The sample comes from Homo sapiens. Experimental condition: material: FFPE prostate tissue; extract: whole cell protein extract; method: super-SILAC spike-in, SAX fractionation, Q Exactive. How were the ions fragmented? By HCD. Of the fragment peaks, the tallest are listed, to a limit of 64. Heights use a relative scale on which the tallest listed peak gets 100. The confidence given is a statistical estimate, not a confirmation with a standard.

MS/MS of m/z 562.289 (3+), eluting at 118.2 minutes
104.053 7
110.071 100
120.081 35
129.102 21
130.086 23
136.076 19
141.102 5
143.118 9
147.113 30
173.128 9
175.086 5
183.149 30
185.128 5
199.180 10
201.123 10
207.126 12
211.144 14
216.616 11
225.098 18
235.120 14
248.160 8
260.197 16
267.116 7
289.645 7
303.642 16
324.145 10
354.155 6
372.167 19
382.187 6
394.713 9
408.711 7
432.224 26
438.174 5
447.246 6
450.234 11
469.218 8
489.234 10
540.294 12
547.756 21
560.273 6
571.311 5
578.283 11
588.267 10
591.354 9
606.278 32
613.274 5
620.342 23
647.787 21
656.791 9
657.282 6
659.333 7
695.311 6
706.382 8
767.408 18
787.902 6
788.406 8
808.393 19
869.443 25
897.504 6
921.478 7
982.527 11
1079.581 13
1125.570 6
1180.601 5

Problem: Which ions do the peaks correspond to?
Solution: {"147.113": "y1 +K", "260.197": "y2 +L", "591.354": "y5 +MSL", "706.382": "y6 +D", "869.443": "y7 +Y", "982.527": "y8 +L", "1079.581": "y9 +P", "540.294": "y9++", "225.098": "b2 +HS", "372.167": "b3 +F", "469.218": "b4 +P", "606.278": "b5 +H", "303.642": "b5++", "408.711": "b7++ +PL", "547.756": "b9++ +YD", "613.274": "b10++ +M", "656.791": "b11++ +S", "129.102": "y1-H2O", "130.086": "y1-NH3", "354.155": "b3-H2O", "588.267": "b5-H2O", "647.787": "b11-H2O++", "578.283": "a5", "173.128": "internal-SL-CO", "183.149": "internal-PL-CO", "201.123": "internal-SL", "207.126": "internal-PH-CO", "211.144": "internal-PL", "235.120": "internal-PH", "382.187": "internal-FPH", "489.234": "internal-PLYD", "104.053": "immonium M", "110.071": "immonium H", "120.081": "immonium F", "136.076": "immonium Y"}

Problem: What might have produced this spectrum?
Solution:
1. HSFPHPLYDMSLLK 0.99

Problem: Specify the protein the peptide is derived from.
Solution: Prostate-specific antigen (KLK3, P07288), residues 94 to 107.

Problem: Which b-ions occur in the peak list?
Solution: b2, b3, b4, b5, b7, b9, b10 and b11.

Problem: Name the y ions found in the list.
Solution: y1, y2, y5, y6, y7, y8 and y9.

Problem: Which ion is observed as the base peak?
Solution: The ion immonium H gives the peak at m/z 110.071; it corresponds to the immonium ion of histidine.